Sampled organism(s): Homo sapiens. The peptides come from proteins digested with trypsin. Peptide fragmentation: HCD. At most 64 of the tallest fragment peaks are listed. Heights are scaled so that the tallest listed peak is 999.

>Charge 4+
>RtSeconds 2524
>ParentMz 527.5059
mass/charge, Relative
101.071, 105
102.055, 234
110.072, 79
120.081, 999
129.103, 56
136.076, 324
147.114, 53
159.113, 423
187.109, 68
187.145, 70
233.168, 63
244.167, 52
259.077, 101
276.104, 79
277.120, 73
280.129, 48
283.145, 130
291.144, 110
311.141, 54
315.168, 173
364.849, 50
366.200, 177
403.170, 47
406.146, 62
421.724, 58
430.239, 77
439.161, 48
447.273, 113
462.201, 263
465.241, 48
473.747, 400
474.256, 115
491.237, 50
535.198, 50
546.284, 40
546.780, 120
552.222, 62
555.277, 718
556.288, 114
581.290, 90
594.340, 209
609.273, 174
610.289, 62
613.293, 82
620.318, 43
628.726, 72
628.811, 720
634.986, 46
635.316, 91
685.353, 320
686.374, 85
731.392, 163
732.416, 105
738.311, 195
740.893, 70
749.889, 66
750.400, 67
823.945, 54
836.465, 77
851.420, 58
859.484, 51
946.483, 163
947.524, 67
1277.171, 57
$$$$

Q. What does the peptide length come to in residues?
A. A total of 17 residues.

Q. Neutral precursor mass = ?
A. Neutral mass = 4 × (m/z − 1.00728) = 2105.994 Da.

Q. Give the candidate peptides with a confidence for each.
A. SVQM[+15.9949]FELFYSQHFSGRK
Probability correct: 99%

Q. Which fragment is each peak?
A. y1 (147.114), y4 (447.273), y5 (594.340), y6 (731.392), y6^2+ (366.200), y7^2+ (430.239), y8 (946.483), y8^2+ (473.747), y9^2+ (555.277), y10^2+ (628.811), y11^2+ (685.353), y12^2+ (749.889), b2 (187.109), b3 (315.168), b4 (462.201), b5 (609.273), b6 (738.311), y1-H2O (129.103), y7-NH3^2+ (421.724), y8-NH3^2+ (465.241), a2 (159.113), internal-QM[+15.9949] (276.104), internal-FE (277.120), internal-FY-CO (283.145), internal-FY (311.141), immonium Q (101.071), immonium E (102.055), immonium H (110.072), immonium F (120.081), immonium Y (136.076)